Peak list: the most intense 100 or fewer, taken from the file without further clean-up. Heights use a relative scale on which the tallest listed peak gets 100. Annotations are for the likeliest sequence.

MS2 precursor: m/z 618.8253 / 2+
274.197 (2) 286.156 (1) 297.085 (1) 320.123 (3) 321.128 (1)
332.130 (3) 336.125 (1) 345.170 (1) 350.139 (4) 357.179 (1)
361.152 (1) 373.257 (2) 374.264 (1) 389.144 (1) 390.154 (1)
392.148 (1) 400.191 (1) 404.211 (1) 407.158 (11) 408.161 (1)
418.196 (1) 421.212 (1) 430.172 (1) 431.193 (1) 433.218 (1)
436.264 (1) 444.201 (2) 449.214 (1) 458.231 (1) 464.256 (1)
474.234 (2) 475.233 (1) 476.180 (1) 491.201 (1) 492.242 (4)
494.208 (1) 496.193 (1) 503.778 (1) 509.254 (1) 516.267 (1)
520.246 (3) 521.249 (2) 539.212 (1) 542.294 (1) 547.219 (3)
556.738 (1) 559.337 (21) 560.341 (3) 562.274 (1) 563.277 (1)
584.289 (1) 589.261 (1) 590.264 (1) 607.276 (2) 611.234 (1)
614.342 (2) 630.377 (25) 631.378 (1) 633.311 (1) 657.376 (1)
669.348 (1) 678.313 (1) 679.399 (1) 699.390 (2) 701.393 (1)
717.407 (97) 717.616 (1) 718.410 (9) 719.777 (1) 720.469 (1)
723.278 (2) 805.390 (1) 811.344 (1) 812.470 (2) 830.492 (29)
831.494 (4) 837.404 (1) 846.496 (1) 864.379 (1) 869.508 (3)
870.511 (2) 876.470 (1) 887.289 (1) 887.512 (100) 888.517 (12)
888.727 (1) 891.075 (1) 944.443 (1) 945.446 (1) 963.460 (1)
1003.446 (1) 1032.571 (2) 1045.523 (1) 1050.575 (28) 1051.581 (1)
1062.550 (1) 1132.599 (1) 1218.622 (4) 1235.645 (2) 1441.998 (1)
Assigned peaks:
| m/z | ion |
|---|---|
| 286.156 | internal WV |
| 350.139 | b3 |
| 373.257 | y3 |
| 374.264 | y3 M+1 |
| 389.144 | b4-H2O |
| 407.158 | b4 |
| 408.161 | b4 M+1 |
| 421.212 | internal YGLS |
| 520.246 | b5 |
| 559.337 | y4 |
| 560.341 | y4 M+1 |
| 589.261 | b6-H2O |
| 590.264 | b6-H2O M+1 |
| 607.276 | b6 |
| 630.377 | y5 |
| 631.378 | y5 M+1 |
| 678.313 | b7 |
| 699.390 | y6-H2O |
| 717.407 | y6 |
| 718.410 | y6 M+1 |
| 830.492 | y7 |
| 831.494 | y7 M+1 |
| 869.508 | y8-H2O |
| 870.511 | y8-H2O M+1 |
| 887.512 | y8 |
| 888.517 | y8 M+1 |
| 963.460 | b9 |
| 1032.571 | y9-H2O |
| 1050.575 | y9 |
| 1051.581 | y9 M+1 |
What it could be:
1) N(+0.98)AYGLSAWVVR (98%)
Calculated monoisotopic mass: 1235.6299 Da
Precursor mass error: +5.0 ppm
Intensity explained: 82%
Bond coverage: 8 of 10
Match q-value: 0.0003
Observed mass: 1235.636 Da

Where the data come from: This sample is of Phytophthora nicotianae origin. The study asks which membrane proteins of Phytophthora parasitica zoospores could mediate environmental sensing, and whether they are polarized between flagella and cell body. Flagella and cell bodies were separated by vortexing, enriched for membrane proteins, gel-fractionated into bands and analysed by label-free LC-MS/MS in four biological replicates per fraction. Conditions of this sample: material: zoospore flagella membrane fraction; time: zoospore stage; medium: V8 liquid medium, then 2% water agar for 7 days, zoospores released in water; extract: membrane-enriched (Mem-PER), SDS-PAGE gel band in-gel tryptic digest. Proteolysis: trypsin. Note that the instrument was timsTOF Pro.